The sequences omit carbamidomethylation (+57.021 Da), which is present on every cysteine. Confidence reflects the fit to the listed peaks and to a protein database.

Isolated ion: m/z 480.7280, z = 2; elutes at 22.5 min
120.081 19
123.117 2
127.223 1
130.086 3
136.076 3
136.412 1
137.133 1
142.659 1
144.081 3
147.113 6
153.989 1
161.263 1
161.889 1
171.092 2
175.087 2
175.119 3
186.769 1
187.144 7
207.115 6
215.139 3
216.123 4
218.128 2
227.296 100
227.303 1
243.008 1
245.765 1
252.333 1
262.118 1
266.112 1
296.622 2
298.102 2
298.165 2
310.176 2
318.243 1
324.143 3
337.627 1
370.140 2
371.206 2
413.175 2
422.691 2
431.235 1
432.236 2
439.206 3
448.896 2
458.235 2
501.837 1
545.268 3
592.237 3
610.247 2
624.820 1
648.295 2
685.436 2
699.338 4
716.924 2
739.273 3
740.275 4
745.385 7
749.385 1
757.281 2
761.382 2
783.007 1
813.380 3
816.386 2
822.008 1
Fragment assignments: 147.113 = y1 +K, 310.176 = y2 +Y, 699.338 = y5 +M[+15.9949]EL, 813.380 = y6 +N, 262.118 = b2 +FN, 130.086 = y1-NH3, 749.385 = y6-CH4SO, 120.081 = immonium F, 136.076 = immonium Y
Candidate: FNM[+15.9949]ELYK (confidence 0.50)

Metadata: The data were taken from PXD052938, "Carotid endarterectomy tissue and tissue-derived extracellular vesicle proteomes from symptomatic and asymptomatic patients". Sample species: Homo sapiens. Proteolysis was carried out with trypsin. Mass spectrometer Orbitrap Exploris 480, fragmentation HCD.